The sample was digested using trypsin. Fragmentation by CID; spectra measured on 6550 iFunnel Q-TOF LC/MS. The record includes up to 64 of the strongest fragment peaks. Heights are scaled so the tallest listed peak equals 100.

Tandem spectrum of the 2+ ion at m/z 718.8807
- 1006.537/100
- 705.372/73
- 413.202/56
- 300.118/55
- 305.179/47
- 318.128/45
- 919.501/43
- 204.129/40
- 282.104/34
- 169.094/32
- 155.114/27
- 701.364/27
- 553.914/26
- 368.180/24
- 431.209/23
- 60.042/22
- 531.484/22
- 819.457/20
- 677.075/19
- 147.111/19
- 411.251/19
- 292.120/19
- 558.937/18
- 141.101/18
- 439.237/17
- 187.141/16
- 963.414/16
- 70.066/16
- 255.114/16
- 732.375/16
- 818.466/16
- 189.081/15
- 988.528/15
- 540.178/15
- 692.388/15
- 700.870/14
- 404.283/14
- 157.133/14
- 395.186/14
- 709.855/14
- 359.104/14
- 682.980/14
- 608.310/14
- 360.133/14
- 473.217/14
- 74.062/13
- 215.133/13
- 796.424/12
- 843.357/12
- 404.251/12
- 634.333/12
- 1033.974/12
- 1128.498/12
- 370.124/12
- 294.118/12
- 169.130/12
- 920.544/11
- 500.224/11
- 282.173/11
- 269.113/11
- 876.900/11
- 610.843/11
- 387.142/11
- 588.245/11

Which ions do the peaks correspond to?
147.11 y1 | 204.13 y2 | 300.12 b3-H2O | 305.18 y3 | 318.13 b3 | 404.25 y4 | 413.20 b4-H2O | 431.21 b4 | 500.22 b5-H2O | 610.84 y12++ | 634.33 y6 | 705.37 y7 | 709.86 precursor-H2O++ | 732.38 b7 | 818.47 y8 | 919.50 y9 | 988.53 y10-H2O | 1006.54 y10

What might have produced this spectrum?
DTTISTLATEVTGK (almost certain)

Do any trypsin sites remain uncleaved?
Missed cleavages: none.